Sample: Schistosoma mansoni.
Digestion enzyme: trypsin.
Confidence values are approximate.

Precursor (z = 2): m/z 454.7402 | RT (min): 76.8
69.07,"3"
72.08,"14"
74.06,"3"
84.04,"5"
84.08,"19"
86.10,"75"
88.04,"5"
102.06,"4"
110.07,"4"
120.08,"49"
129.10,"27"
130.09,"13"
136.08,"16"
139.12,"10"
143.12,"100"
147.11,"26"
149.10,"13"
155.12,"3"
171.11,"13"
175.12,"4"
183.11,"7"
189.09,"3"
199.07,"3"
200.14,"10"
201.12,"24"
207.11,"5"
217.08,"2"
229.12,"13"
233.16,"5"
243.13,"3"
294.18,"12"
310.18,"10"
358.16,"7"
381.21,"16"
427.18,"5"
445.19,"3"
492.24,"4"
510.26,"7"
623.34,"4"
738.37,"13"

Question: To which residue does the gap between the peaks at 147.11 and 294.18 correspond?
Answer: Measured gap 147.07 versus residue mass 147.07: a match to phenylalanine (F).

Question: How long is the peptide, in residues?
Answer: Residue count: 8.

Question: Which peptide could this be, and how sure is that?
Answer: GIDIESFK
ID confidence: high
Other contenders: SEDILGFK (very low)
More than one sequence is compatible with the scan.

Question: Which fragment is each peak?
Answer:
- 84.04: immonium E-H2O
- 84.08: immonium K-NH3
- 86.10: immonium L/I
- 88.04: immonium D
- 102.06: immonium E
- 120.08: immonium F
- 129.10: y1-H2O
- 130.09: y1-NH3
- 143.12: a2
- 147.11: y1
- 171.11: b2
- 189.09: int. ES-CO
- 199.07: int. ES-H2O
- 201.12: int. ID-CO
- 217.08: int. ES
- 229.12: int. ID
- 243.13: int. IE
- 294.18: y2
- 358.16: int. DIE
- 381.21: y3
- 445.19: int. DIES
- 492.24: y4-H2O
- 510.26: y4
- 623.34: y5
- 738.37: y6

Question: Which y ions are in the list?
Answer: y1, y2, y3, y4, y5 and y6.

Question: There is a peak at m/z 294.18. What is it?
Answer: The peak at m/z 294.18 comes from y2, that is, the last 2 residues (FK), charge 1+.

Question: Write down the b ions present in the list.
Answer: b2.